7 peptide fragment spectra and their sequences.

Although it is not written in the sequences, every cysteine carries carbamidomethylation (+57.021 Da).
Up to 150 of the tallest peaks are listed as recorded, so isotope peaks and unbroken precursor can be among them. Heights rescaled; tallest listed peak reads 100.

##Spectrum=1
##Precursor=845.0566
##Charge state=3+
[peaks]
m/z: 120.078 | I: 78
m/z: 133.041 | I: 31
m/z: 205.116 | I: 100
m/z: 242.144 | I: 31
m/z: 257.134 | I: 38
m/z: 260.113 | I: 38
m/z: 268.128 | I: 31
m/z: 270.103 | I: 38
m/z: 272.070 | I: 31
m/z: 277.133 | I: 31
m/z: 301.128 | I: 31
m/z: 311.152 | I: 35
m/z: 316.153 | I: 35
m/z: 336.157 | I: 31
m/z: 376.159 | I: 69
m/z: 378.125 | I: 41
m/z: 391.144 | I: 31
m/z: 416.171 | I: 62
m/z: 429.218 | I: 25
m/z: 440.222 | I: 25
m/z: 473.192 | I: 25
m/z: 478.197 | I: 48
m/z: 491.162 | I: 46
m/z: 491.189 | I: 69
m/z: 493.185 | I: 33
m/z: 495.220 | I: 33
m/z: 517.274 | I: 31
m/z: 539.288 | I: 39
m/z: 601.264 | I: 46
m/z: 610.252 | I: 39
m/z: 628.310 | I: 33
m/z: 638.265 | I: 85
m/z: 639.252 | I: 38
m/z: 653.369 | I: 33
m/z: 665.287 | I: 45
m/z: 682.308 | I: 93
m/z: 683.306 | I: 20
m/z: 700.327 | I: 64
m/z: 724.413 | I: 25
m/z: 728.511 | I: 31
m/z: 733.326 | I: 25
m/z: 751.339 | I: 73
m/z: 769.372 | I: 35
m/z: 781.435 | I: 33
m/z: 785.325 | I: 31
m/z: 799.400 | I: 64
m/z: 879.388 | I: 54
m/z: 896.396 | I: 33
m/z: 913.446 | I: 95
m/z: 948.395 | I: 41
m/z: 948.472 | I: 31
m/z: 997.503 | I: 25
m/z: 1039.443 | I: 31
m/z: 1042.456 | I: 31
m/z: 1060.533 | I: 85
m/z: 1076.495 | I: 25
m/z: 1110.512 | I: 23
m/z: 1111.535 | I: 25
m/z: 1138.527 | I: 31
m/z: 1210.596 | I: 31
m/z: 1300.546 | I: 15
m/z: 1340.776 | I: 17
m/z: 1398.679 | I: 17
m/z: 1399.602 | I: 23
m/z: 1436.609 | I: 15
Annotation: 120.078 is immonium F, 205.116 is y2, 336.157 is y3, 391.144 is internal CVM, 416.171 is b4, 601.264 is b6, 682.308 is b7-18, 683.306 is b7-18+i, 700.327 is b7, 799.400 is b8, 896.396 is b9-17, 913.446 is b9
Proposed peptide: DTAQQGVVNFPYDDFIQCVMSV (fairly confident, 90%)
Formula: C111H165N27O37S2
Backbone bonds with an ion: 7 of 21
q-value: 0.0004

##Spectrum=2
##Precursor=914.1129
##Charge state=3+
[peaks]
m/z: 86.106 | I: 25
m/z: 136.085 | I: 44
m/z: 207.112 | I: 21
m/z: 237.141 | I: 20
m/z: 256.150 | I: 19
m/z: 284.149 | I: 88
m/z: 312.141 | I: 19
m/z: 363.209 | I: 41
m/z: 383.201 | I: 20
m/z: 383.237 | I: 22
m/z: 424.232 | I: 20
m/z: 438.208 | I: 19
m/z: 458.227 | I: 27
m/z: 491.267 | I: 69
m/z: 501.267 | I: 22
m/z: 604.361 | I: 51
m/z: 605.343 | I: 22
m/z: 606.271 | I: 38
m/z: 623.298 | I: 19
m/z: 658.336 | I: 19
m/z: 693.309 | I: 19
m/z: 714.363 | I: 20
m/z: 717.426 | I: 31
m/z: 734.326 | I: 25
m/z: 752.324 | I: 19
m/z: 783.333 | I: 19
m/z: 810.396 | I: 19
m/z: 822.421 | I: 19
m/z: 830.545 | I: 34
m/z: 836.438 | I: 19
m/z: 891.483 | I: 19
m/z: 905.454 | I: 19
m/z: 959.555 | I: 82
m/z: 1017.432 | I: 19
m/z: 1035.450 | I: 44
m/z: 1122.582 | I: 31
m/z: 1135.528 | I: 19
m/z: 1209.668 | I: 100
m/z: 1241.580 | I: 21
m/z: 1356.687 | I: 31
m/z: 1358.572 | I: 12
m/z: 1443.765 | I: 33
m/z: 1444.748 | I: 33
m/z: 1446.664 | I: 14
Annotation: 491.267 is y4, 717.426 is y6, 734.326 is b6-18, 752.324 is b6, 959.555 is y8, 1017.432 is b8-18, 1035.450 is b8, 1209.668 is y10, 1443.765 is y12
Proposed peptide: QAEFFEPWVYSFSYELILQSTR (fairly confident, 90%)
Formula: C131H182N28O37
Backbone bonds with an ion: 7 of 21
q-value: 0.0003

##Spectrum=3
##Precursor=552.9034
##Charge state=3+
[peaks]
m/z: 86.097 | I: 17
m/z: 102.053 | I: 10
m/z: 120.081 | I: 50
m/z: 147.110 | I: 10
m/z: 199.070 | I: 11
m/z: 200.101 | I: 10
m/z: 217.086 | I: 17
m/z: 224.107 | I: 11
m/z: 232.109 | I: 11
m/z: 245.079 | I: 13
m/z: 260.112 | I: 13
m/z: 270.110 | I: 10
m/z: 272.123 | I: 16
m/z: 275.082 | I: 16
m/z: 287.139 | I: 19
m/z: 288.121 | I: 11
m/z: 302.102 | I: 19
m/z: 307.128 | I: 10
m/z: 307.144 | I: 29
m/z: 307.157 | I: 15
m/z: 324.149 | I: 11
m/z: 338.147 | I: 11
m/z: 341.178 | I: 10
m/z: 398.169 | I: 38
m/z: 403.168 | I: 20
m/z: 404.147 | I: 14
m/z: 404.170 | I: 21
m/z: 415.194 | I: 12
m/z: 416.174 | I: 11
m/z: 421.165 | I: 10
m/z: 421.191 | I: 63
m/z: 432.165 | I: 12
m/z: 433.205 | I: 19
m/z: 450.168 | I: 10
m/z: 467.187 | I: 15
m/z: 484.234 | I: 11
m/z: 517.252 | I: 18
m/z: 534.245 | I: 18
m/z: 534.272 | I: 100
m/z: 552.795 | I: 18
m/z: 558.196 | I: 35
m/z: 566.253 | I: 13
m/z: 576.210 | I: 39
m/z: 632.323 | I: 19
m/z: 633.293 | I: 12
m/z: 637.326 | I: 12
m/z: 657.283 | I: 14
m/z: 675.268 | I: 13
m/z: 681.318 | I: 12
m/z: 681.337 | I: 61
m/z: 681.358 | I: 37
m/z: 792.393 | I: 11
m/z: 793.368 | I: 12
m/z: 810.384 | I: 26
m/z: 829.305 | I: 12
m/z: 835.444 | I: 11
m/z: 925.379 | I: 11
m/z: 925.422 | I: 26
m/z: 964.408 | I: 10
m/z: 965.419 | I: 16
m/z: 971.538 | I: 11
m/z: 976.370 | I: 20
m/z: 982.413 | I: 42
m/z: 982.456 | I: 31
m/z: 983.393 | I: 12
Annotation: 86.097 is immonium L/I, 102.053 is a1, 120.081 is immonium F, 199.070 is b2-18, 217.086 is b2, 245.079 is internal DE, 270.110 is b3-18, 272.123 is internal VGD, 275.082 is internal NC, 288.121 is b3, 302.102 is internal GDE, 307.144 is y2, 341.178 is y5^2, 398.169 is b4-18, 416.174 is b4, 421.191 is y3, 517.252 is y4-17, 534.272 is y4, 558.196 is b5-18, 576.210 is b5, 675.268 is b6, 681.337 is y5, 793.368 is y6-17, 810.384 is y6, 829.305 is b8-18, 925.422 is y7, 964.408 is y8-18, 965.419 is y8-17, 976.370 is b9, 982.413 is y8
Proposed peptide: ESAQCVGDEFLNCK (confident, 99%)
Formula: C67H105N19O26S2
Backbone bonds with an ion: 11 of 13
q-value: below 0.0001

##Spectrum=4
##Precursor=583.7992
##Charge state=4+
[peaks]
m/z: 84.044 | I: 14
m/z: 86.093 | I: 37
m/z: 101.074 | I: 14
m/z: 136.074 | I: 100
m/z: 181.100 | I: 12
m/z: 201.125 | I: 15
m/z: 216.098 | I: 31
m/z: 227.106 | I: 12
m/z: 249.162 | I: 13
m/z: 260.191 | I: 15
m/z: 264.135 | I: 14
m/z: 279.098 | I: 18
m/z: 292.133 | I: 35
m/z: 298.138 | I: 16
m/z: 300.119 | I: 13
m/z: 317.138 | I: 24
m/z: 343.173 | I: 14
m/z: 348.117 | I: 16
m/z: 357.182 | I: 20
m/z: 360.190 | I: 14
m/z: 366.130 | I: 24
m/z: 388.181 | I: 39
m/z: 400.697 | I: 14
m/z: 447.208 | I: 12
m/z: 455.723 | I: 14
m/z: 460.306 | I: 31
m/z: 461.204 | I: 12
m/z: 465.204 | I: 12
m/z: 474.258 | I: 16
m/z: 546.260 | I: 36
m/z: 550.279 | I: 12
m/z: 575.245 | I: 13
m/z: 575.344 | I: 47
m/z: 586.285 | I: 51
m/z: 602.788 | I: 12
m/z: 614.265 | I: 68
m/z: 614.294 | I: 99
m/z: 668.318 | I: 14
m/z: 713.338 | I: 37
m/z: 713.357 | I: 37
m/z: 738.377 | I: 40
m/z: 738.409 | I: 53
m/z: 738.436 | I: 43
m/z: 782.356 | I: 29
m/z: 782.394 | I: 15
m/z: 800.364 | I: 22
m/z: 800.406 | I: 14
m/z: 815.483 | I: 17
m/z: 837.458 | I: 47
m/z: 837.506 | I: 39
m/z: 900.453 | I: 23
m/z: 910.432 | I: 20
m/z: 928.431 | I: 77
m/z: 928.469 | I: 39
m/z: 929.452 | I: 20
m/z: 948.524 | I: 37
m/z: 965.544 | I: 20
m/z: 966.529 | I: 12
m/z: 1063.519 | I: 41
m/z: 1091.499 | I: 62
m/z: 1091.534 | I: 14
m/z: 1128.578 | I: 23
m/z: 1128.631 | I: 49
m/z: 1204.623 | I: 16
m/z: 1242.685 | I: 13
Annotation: 84.044 is immonium E-18, 86.093 is immonium L/I, 136.074 is immonium Y, 201.125 is internal SI, 216.098 is internal SQ, 279.098 is internal YD, 298.138 is internal APE, 317.138 is b2, 348.117 is internal YDS-18, 366.130 is internal YDS, 388.181 is b3, 400.697 is b7^2, 460.306 is y4, 474.258 is y8-18^2, 546.260 is b9^2, 575.344 is y5, 602.788 is b10^2, 614.265 is b5, 713.338 is b6, 738.409 is y6, 782.356 is b7-18, 800.364 is b7, 837.458 is y7, 910.432 is b8-18, 928.431 is b8, 965.544 is y8, 1091.499 is b9, 1128.578 is y9
Proposed peptide: CRAPEVSQYIYQVYDSILK (confident, 99%)
Formula: C105H162N26O32S
Backbone bonds with an ion: 13 of 18
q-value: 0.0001

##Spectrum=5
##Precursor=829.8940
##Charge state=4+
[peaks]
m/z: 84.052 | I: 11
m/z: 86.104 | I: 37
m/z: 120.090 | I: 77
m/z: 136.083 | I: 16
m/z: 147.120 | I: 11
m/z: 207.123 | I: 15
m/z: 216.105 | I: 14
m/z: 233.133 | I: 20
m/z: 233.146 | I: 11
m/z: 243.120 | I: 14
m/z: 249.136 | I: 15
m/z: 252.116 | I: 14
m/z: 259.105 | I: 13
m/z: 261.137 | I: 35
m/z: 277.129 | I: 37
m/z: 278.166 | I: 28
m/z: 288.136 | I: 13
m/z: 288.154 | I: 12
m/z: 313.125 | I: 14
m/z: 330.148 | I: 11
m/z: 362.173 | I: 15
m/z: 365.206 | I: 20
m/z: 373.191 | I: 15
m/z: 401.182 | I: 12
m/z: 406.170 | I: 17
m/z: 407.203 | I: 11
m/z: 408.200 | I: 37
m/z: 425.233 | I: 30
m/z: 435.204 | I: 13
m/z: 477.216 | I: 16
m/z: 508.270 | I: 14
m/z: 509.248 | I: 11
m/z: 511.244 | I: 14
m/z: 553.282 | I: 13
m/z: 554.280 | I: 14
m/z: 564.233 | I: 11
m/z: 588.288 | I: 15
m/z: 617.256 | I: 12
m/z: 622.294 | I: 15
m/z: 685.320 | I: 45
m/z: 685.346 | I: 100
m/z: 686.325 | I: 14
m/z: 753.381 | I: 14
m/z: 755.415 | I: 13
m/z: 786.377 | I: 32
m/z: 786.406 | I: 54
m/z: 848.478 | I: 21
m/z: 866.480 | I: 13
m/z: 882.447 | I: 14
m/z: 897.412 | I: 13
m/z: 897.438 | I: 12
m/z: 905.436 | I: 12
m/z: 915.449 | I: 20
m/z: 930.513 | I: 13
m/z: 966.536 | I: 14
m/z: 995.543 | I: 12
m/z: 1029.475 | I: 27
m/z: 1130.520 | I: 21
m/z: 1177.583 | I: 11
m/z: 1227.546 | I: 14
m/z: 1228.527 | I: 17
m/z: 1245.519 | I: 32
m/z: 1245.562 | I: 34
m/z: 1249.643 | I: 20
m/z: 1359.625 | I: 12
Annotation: 288.136 is b3-18, 362.173 is internal TPY, 401.182 is internal ASNQ, 408.200 is y3-17, 564.233 is b5, 588.288 is y4, 617.256 is b6-18, 685.346 is y5, 786.377 is y6, 897.412 is y7-18, 897.438 is b16-18^2, 915.449 is y7, 1029.475 is y8, 1130.520 is y9, 1227.546 is y10-18, 1228.527 is y10-17, 1245.562 is y10
Proposed peptide: ASFEEASNQLINHIEQFLDTNETPYFMK (fairly confident, 90%)
Formula: C148H218N36O49S
Backbone bonds with an ion: 8 of 27
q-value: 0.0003

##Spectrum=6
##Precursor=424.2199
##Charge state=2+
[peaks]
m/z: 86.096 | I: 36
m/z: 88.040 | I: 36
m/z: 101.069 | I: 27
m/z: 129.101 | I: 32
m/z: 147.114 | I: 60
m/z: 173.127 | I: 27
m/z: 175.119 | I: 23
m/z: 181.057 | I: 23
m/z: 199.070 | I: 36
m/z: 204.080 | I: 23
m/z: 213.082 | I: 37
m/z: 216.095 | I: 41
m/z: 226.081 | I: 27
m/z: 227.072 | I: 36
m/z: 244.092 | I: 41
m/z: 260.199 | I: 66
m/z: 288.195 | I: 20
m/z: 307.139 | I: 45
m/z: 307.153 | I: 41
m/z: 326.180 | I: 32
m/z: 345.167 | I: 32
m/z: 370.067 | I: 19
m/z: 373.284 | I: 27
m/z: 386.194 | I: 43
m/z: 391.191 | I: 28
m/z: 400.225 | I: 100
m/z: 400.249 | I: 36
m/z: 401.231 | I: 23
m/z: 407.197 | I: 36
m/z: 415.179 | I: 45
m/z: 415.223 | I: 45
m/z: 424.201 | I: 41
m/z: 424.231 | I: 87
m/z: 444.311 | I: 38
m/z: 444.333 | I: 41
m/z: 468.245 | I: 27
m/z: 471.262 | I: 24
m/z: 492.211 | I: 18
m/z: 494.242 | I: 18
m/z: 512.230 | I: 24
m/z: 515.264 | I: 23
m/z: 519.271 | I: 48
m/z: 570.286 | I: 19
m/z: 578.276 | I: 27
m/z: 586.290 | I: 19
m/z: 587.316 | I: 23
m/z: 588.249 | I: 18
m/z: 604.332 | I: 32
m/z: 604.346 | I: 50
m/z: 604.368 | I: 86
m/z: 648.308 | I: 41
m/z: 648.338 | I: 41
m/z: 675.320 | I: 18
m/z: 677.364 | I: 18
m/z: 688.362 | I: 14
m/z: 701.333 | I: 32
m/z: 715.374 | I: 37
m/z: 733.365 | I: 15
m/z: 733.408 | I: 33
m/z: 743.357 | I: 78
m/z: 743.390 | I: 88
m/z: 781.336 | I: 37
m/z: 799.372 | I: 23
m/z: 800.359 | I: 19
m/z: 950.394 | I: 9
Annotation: 86.096 is immonium L/I, 147.114 is y1, 216.095 is a2, 226.081 is b2-18, 244.092 is b2, 260.199 is y2, 373.284 is y3, 415.223 is precursor-18^2, 444.311 is y4, 587.316 is y5-17, 588.249 is b5, 604.346 is y5, 701.333 is b6, 715.374 is y6-18, 733.408 is y6
Proposed peptide: NECALLK (confident, 99%)
Formula: C35H62N10O12S
Backbone bonds with an ion: 6 of 6
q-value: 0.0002

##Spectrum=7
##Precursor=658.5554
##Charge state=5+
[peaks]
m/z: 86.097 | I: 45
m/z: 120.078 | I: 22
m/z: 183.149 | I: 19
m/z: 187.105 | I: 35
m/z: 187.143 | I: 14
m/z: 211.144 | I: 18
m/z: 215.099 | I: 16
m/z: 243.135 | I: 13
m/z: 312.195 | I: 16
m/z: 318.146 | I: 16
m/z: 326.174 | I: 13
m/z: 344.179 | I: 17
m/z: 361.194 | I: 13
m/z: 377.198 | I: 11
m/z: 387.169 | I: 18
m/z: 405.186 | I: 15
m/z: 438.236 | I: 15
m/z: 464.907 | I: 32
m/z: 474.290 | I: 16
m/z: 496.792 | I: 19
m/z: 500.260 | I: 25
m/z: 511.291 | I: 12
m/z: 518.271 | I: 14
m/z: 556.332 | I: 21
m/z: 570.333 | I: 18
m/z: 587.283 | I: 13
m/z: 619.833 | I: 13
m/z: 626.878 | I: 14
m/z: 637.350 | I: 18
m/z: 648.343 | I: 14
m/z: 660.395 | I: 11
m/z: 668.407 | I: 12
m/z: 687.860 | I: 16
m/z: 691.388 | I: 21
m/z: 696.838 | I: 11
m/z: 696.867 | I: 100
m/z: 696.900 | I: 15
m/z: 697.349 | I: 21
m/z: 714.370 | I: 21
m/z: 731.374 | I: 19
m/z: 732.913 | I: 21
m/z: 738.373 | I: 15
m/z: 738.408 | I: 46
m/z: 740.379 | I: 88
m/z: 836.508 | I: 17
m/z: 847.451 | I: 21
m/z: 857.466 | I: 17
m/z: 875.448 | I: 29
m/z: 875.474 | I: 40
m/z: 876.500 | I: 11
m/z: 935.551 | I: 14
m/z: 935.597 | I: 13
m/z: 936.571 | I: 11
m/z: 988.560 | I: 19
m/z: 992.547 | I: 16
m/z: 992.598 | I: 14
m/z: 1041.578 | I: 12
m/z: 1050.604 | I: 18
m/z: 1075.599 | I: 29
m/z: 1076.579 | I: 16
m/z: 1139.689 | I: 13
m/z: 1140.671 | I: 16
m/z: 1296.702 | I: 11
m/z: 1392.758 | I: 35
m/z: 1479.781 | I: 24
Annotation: 86.097 is immonium L/I, 120.078 is immonium F, 187.105 is a2, 211.144 is internal PL, 215.099 is b2, 243.135 is internal LE, 312.195 is internal PLT, 318.146 is internal PGY, 344.179 is y2-17, 361.194 is y2, 438.236 is y6^2, 464.907 is y11^3, 474.290 is y3, 619.833 is y9^2, 637.350 is y4, 648.343 is y10^2, 668.407 is internal PLTIKD, 687.860 is y11-18^2, 696.867 is y11^2, 731.374 is y12-18^2, 738.408 is y5, 740.379 is y12^2, 847.451 is y14^2, 857.466 is y6-18, 875.448 is y6, 988.560 is b19-18^2, 1050.604 is b10, 1075.599 is y8, 1479.781 is y12
Proposed peptide: DVPLTIKDPAVGFLETISPGYSIHTYLWR (fairly confident, 90%)
Formula: C155H234N36O43
Backbone bonds with an ion: 13 of 28
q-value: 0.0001

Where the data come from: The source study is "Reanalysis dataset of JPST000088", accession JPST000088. The sample was prepared from Homo sapiens. Human dermal fibroblast proteome digested, analysed without prefractionation on a two-meter-long monolithic silica C18 capillary column coupled to a TripleTOF 5600; searched with ProteinPilot, X!Tandem and Comet at 1% FDR. Digestion: trypsin. These spectra were measured on TripleTOF 5600.